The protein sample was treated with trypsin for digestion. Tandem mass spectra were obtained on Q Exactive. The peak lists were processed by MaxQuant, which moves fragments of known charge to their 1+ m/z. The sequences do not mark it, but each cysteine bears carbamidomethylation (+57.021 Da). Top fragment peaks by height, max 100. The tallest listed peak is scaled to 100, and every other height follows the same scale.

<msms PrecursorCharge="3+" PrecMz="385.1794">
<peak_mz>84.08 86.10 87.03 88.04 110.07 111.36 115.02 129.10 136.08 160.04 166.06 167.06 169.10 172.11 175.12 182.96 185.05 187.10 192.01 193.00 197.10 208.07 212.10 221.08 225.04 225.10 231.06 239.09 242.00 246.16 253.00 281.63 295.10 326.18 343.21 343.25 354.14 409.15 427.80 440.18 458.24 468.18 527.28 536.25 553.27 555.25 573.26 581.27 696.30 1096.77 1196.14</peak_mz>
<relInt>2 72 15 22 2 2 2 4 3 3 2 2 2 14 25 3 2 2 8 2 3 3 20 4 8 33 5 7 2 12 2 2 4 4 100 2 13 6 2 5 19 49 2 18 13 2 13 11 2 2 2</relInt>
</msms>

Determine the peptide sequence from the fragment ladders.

The precursor at m/z 385.1794, charge 3+, has a neutral mass of 1152.516 Da.

From a start of water plus a proton (19.018), the y ions read from the C-terminal end:
y1 175.12: +156.10 = R
y2 246.16: +71.04 = A
y3 343.21: +97.05 = P
y4 458.24: +115.03 = D
y5 573.26: +115.02 = D
Delta mass, final y ion to intact peptide (MH+): 580.26 = a stretch of undetermined residues

b series read N-terminus first; origin at a proton (1.007):
b2 225.10: +224.09 = perhaps H + S (order unknown)
b3 354.14: +129.04 = E
b4 468.18: +114.04 = N
b5 581.27: +113.09 = L/I
b6 696.30: +115.03 = D

These steps get as far as <gap 224.09>ENLDDPAR, leaving the gaps open. L stands for leucine or isoleucine, which have the same mass.

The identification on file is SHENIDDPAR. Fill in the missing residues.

224.09 = SH (calculated 224.091)
Peptide mass: 1152.516 Da (calculated).

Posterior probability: 99%
Peak labels: 86.10: Imm-L/I | 88.04: Imm-D | 110.07: Imm-H | 169.10: internal PA | 172.11: y3^2 | 175.12: y1 | 197.10: a2 | 225.10: b2 | 231.06: internal DD | 246.16: y2 | 326.18: y3-NH3 | 343.21: y3 | 354.14: b3 | 458.24: y4 | 468.18: b4 | 553.27: a5 | 555.25: y5-H2O | 573.26: y5 | 581.27: b5 | 696.30: b6